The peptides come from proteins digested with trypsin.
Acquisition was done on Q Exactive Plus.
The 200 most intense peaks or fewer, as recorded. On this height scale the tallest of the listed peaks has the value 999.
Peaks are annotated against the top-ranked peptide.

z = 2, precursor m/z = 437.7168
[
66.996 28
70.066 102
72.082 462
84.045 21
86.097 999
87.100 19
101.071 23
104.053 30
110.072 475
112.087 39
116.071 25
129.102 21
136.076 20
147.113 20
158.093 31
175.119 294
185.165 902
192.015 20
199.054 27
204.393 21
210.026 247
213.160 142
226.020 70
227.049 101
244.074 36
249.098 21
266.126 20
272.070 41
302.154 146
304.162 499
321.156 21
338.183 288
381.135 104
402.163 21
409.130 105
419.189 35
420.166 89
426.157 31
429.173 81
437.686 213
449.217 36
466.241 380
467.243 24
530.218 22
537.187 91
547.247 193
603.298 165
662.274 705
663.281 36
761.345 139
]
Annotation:
* 175.119 = y1 +R
* 304.162 = y2 +E
* 419.189 = y3 +D
* 547.247 = y4 +Q
* 662.274 = y5 +D
* 761.345 = y6 +V
* 213.160 = b2 +LV
* 158.093 = y1-NH3
* 402.163 = y3-NH3
* 530.218 = y4-NH3
* 185.165 = a2
* 72.082 = V immonium
* 84.045 = E-H2O immonium
* 86.097 = L/I immonium
* 101.071 = Q immonium
* 112.087 = R-NH3 immonium
* 87.100 = L/I immonium M+1
* 663.281 = y5 M+1
Best match: LVDQDER, 0.99
PTMs: none; Elemental formula: C35H59N11O15; Mass error: -0.2 ppm; Matched intensity: 60%; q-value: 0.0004; Precursor neutral mass: 873.419 Da